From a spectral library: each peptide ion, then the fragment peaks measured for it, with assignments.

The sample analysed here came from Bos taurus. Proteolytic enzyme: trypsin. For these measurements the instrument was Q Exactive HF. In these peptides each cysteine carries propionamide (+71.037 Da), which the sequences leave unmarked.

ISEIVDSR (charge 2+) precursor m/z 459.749
- 86.097/100 = imm. L/I
- 72.081/32 = imm. V
- 262.150/24 = y(2)
- 129.102/21
- 173.128/20 = a(2)
- 201.123/15 = b(2)
- 70.066/13
- 805.399/13 = y(7)
- 175.119/13 = y(1)
- 183.113/13 = b(2)-H2O
- 84.081/11
- 147.112/11
- 718.369/9 = y(6)
- 84.045/9 = imm. E-H2O
- 476.245/8 = y(4)
- 74.060/8
- 589.321/8
- 130.086/7
- 102.055/7 = imm. E
- 120.081/7
- 571.298/6
- 234.144/6
- 377.177/6 = y(3)
- 312.154/6 = b(3)-H2O
- 157.133/5
- 110.071/5
- 217.081/5 = internal-SE
- 185.164/5
- 211.107/4
- 136.075/4
- 189.086/4 = internal-SE-CO
- 69.070/4
- 330.164/4 = b(3)
- 345.224/4
- 303.176/3
- 101.071/3
- 343.208/3
- 294.143/3
- 88.039/3 = imm. D
- 691.348/3
Reliability: confident

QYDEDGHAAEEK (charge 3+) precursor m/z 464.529
- 247.107/100
- 110.071/68 = imm. H
- 136.076/66 = imm. Y
- 129.102/62 = y(1)-H2O
- 147.113/43 = y(1)
- 547.273/40 = y(5)
- 550.728/40 = y(10)^2
- 258.144/39 = y(2)-H2O
- 276.155/39 = y(2)
- 677.359/35
- 130.086/32 = y(1)-NH3
- 458.523/31 = p-H2O^3
- 484.209/31 = y(9)-H2O^2
- 223.155/27
- 400.154/26
- 120.081/25
- 414.151/25 = b(7)-H2O^2
- 371.178/24 = y(7)^2
- 428.693/20 = y(8)^2
- 476.235/19 = y(4)
- 102.055/18 = imm. E
- 449.669/17 = b(8)-H2O^2
- 342.668/16 = y(6)^2
- 246.124/16
- 245.076/16 = internal-DE
- 275.102/16 = b(2)-NH3
- 549.707/15 = b(10)-H2O^2
- 101.071/15 = a(1)
- 217.082/14 = internal-DE-CO
- 485.185/13 = b(9)-H2O^2
- 251.151/13
- 690.236/13 = b(6)-H2O
- 633.213/11 = b(5)-H2O
- 790.444/10
- 202.087/10
- 264.134/10 = a(2)
- 175.119/10
- 240.135/10
- 493.218/10 = y(9)^2
- 387.188/9 = y(3)-H2O
Reliability: confident

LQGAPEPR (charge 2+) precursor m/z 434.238
- 86.097/100 = imm. L/I
- 626.328/47 = y(6)
- 129.102/30
- 72.081/29
- 272.171/28 = y(2)
- 84.081/26
- 70.066/25 = imm. P
- 173.128/23
- 131.118/22
- 212.963/20
- 498.267/20 = y(4)
- 110.071/19
- 147.113/19
- 84.045/15 = imm. E-H2O
- 74.060/14
- 242.149/14 = b(2)
- 399.166/14
- 175.119/12 = y(1)
- 98.985/11
- 225.122/11 = b(2)-NH3
- 249.637/10 = y(4)^2
- 299.172/10 = b(3)
- 201.124/10
- 668.044/8
- 136.075/8
- 189.086/8
- 115.570/7
- 282.548/7
- 368.685/7 = y(7)-H2O^2
- 130.086/7
- 64.687/6
- 63.954/6
Reliability: confident